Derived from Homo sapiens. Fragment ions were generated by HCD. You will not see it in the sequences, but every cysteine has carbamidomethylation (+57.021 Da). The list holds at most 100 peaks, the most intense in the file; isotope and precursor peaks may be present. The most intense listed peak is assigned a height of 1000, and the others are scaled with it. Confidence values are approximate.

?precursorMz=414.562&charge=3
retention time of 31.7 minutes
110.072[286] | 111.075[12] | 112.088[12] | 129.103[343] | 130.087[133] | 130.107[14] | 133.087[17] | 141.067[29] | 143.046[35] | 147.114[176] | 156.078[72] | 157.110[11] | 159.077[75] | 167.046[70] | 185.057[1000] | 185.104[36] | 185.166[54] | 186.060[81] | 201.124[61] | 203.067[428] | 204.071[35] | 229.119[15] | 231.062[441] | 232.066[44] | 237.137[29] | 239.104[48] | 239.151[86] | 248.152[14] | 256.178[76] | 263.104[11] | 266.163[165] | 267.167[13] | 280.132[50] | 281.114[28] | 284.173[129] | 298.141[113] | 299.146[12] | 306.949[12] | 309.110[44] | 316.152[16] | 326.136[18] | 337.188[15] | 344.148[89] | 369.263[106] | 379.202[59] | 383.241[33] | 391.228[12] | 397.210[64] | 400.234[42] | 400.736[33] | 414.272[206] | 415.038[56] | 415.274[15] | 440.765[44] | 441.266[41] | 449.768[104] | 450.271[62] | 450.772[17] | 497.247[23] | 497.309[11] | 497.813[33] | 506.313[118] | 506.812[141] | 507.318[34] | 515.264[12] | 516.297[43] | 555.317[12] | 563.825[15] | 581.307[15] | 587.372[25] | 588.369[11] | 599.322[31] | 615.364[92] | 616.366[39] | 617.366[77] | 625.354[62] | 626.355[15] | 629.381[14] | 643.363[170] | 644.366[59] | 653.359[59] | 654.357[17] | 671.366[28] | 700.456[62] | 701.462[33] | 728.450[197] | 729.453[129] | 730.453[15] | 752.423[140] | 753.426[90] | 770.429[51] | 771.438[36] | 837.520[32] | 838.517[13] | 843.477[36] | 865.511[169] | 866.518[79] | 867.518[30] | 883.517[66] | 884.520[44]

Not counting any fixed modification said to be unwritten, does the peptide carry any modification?
The answer is no.

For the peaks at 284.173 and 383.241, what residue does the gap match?
The match is valine (V): gap 99.068, residue mass 99.068.

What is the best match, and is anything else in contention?
DDLVRPYVHK
Certainty: 99%

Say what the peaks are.
110.072 Imm-H
111.075 Imm-H 13C
112.088 Imm-R-NH3
129.103 y1-H2O
130.087 y1-NH3
130.107 y1-H2O 13C
147.114 y1
203.067 a2
204.071 a2 13C
231.062 b2
232.066 b2 13C
266.163 y2-H2O
267.167 y2-H2O 13C
284.173 y2
316.152 a3
326.136 b3-H2O
344.148 b3
369.263 int LVR
383.241 y3
400.234 y6^2
400.736 y6^2 13C
449.768 y7^2
450.271 y7^2 13C
450.772 y7^2 13C2
506.313 y8^2
506.812 y8^2 13C
507.318 y8^2 13C2
516.297 int VRPY
555.317 y9-NH3^2
563.825 y9^2
581.307 b5-H2O
599.322 b5
643.363 y5
644.366 y5 13C

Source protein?
Splicing factor 3B subunit 1 (SF3B1, O75533), residues 564 to 573.